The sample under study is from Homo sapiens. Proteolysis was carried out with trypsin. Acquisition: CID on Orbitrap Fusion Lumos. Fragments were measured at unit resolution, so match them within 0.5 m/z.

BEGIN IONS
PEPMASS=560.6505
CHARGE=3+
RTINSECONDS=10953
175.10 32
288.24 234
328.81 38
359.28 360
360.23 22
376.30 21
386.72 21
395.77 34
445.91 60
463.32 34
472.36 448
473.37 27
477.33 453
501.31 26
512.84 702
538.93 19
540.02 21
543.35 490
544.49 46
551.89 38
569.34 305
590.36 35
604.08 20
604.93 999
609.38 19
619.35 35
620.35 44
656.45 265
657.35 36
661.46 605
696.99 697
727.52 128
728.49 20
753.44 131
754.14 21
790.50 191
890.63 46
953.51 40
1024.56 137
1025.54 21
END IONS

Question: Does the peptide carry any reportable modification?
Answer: Yes; a TMT 6/10/11-plex tag on the N-terminus and carbamidomethylation on C3.

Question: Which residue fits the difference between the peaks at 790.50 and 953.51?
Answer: A difference of 163.01 is observed; it matches tyrosine (Y), residue mass 163.06.

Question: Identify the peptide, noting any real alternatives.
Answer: [TMT6plex]-TVC[Carbamidomethyl]AEYAIALALR
Estimated confidence: confident, 99%

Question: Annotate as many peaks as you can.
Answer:
b(9)++ 604.93
b(7)++ 512.84
b(11)++ 696.99
b(10)++ or b(4)+ 661.46
y(5)+ 543.35
b(6)++ 477.33
y(4)+ 472.36
y(3)+ 359.28
b(8)++ 569.34
y(6)+ 656.45
y(2)+ 288.24
b(5)+ 790.50
b(7)+ 1024.56
b(12)++ 753.44
y(7)+ 727.52
y(8)++ 445.91
y(5)+ 13C 544.49
y(8)+ 890.63
b(6)+ 953.51
y(6)++ 328.81
y(6)+ 13C 657.35
b(3)+ 590.36
b(5)++ 395.77
y(1)+ 175.10
y(4)+ 13C 473.37
y(9)-H2O++ 501.31
y(3)+ 13C 360.23
b(7)+ 13C 1025.54
y(7)+ 13C 728.49

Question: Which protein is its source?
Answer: Exosome RNA helicase MTR4 (MTREX, P42285), residues 168 to 180.